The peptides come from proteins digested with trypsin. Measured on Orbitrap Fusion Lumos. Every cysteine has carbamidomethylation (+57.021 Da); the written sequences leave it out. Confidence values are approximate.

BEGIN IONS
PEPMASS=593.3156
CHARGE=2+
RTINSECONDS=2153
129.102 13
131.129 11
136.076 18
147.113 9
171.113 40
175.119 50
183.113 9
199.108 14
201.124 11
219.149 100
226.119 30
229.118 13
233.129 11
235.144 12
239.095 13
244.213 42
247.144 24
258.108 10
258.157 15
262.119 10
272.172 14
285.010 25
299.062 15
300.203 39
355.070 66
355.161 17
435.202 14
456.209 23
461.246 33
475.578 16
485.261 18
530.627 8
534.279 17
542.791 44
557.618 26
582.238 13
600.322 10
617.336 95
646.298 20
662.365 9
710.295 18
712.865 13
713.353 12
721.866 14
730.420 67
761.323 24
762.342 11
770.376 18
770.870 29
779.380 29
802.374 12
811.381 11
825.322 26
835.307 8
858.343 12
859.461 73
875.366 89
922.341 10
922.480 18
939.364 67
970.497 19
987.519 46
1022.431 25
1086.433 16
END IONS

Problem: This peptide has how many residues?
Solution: Length: 11 residues.

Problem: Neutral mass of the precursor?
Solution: A neutral mass of 1184.617 Da follows from (m/z − 1.00728) × 2.

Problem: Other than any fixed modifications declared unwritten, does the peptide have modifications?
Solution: No, nothing to report.

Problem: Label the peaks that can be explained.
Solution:
a2	171.11
y1	175.12
b2	199.11
int PQE	355.16
b4	456.21
y4	461.25
y9-H2O++	485.26
y10-NH3++	534.28
y10++	542.79
y6	617.34
y7	730.42
y8	859.46
y9-NH3	970.50
y9	987.52

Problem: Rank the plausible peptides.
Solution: TPQELGVTNAR (confidence 0.99)
Probable second peptide in the scan: VFNDQM[+15.9949]MER (2+), giving b2 247.14, y3 435.20, y4 582.24, y5 710.30, y6 825.32, y7 939.36, y8 1086.43